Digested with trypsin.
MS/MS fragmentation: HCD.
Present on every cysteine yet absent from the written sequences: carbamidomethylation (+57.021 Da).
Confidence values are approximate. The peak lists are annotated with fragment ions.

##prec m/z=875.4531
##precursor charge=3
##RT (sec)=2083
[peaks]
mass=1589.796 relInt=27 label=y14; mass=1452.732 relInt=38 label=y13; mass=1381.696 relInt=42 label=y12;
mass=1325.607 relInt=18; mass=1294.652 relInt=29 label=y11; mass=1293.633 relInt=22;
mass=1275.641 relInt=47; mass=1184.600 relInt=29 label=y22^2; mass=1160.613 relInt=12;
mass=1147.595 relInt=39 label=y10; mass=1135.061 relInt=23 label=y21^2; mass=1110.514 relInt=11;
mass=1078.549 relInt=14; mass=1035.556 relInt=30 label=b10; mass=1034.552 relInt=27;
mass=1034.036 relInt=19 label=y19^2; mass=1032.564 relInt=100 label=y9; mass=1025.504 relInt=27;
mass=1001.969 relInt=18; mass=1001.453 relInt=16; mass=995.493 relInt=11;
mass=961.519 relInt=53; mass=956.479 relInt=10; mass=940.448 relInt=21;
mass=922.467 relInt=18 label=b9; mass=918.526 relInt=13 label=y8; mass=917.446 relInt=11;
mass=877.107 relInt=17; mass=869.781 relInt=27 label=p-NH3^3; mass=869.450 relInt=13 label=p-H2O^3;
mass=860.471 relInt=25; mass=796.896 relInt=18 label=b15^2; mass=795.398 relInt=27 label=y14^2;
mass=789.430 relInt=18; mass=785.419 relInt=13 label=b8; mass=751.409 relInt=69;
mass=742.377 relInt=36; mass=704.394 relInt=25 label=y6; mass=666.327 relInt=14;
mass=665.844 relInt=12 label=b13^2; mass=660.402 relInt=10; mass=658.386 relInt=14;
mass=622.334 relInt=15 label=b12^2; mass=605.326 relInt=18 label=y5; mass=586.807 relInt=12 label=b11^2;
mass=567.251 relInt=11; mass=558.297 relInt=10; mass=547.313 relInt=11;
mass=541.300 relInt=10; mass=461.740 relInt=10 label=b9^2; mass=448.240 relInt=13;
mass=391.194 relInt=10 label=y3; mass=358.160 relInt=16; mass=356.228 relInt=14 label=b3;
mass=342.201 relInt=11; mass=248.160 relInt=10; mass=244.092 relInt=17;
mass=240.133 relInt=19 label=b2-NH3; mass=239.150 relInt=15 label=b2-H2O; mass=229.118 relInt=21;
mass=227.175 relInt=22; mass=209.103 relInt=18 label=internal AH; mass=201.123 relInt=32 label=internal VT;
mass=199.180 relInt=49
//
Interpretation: KQVSDGVAHIHASFN[Deamidated]NTIVTITDR (prob. 0.99)
Theoretical neutral mass: 2623.3354 Da; Error: +0.8 ppm; Matched intensity: 49%; Bonds covered: 15 of 23; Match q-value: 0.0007; Neutral mass: 2623.337 Da; Residues the ladder does not order: K1-Q2, S4-D5, G6-A8, T17-I18, T20-I21, T22-R24